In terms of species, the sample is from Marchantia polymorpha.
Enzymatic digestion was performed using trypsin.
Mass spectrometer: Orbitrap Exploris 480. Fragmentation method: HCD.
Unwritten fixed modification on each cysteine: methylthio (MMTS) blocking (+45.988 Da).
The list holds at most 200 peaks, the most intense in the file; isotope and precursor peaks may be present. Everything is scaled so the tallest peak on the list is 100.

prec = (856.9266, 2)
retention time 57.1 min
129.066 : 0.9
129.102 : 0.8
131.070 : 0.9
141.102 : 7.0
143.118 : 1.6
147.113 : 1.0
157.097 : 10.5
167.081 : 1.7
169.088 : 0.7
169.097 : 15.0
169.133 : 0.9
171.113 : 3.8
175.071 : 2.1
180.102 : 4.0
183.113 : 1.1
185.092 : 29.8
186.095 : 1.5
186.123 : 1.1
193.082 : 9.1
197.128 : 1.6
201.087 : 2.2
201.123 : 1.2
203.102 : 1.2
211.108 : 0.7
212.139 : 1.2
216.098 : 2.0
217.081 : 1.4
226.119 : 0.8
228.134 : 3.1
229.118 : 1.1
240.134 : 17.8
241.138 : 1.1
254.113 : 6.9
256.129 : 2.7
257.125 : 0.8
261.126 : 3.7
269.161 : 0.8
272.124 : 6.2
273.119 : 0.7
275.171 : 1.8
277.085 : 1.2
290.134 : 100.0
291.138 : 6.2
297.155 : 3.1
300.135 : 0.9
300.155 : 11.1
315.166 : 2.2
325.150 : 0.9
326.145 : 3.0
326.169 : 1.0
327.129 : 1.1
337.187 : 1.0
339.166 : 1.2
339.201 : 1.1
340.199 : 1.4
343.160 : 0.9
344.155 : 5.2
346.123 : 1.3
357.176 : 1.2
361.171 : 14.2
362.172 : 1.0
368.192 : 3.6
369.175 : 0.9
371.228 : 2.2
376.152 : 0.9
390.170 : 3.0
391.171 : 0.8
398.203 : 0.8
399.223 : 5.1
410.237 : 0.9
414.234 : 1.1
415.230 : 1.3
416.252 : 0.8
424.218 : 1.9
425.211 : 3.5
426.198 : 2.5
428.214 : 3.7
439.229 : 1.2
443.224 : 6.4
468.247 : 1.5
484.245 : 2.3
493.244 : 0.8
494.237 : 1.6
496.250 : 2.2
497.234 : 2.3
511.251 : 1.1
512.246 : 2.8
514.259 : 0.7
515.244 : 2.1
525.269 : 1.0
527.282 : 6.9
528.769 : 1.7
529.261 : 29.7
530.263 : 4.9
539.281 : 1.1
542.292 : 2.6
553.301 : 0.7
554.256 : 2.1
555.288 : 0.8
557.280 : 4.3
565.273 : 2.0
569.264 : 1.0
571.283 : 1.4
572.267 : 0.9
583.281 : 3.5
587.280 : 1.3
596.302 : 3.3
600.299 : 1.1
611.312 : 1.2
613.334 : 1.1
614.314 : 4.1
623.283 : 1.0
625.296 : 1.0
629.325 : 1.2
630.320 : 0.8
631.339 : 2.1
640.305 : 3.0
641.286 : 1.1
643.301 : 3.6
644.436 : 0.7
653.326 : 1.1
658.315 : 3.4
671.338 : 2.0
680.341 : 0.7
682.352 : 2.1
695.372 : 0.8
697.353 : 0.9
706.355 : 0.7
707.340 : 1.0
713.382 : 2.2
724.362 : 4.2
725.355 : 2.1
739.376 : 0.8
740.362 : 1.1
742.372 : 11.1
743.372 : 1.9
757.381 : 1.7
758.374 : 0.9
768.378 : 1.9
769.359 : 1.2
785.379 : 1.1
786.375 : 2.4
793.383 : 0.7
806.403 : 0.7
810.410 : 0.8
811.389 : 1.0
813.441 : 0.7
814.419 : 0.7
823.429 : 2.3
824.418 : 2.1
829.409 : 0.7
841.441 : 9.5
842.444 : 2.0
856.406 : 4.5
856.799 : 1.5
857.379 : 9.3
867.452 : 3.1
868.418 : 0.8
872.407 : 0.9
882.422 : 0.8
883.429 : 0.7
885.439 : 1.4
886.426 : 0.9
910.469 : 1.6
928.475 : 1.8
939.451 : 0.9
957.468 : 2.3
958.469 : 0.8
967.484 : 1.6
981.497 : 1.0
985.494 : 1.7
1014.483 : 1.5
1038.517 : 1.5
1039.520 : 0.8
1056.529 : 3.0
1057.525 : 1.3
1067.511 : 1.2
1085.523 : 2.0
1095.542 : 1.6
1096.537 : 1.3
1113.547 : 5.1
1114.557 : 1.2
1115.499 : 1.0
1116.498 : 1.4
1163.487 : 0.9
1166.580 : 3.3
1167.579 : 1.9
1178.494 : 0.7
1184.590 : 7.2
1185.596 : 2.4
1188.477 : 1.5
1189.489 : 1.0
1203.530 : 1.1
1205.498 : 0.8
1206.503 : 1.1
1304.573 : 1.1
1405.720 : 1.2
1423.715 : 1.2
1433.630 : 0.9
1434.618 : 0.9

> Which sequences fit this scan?
VAEVQSQVSGAGAPAAPSS (0.99)

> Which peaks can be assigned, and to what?
193.082  y2
290.134  y3
361.171  y4
529.261  y6
600.299  y7
785.379  y10
872.407  y11
171.113  b2
300.155  b3
399.223  b4
527.282  b5
614.314  b6
742.372  b7
841.441  b8
928.475  b9
985.494  b10
1056.529  b11
1113.547  b12
1184.590  b13
1423.715  b16
175.071  y2-H2O
272.124  y3-H2O
343.160  y4-H2O
511.251  y6-H2O
596.302  b6-H2O
724.362  b7-H2O
823.429  b8-H2O
824.418  b8-NH3
910.469  b9-H2O
967.484  b10-H2O
1038.517  b11-H2O
1095.542  b12-H2O
1166.580  b13-H2O
143.118  a2
371.228  a4
813.441  a8
129.066  int. GA
141.102  int. AP-CO
157.097  int. PS-CO
167.081  int. PS-H2O
169.097  int. AP
185.092  int. PS
201.087  int. AE
201.123  int. EV-CO
211.108  int. EV-H2O
216.098  int. QS
226.119  int. GAP
228.134  int. VQ
229.118  int. EV
240.134  int. APA
256.129  int. APS
257.125  int. GAGA
273.119  int. SGAG
297.155  int. AGAP
315.166  int. VQS
326.145  int. QSQ-H2O
337.187  int. PAAP
339.166  int. EVQ-H2O
344.155  int. QSQ
357.176  int. EVQ
424.218  int. PAAPS
428.214  int. AEVQ
443.224  int. VQSQ
186.095  int. PS+i
241.138  int. APA+i
291.138  y3+i
362.172  y4+i
530.263  y6+i
743.372  b7+i
842.444  b8+i
1039.520  b11-H2O+i
1057.525  b11+i
1096.537  b12-H2O+i
1114.557  b12+i
1167.579  b13-H2O+i
1185.596  b13+i

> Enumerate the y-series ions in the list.
y2, y3, y4, y6, y7, y10 and y11.

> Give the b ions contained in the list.
b2, b3, b4, b5, b6, b7, b8, b9, b10, b11, b12, b13 and b16.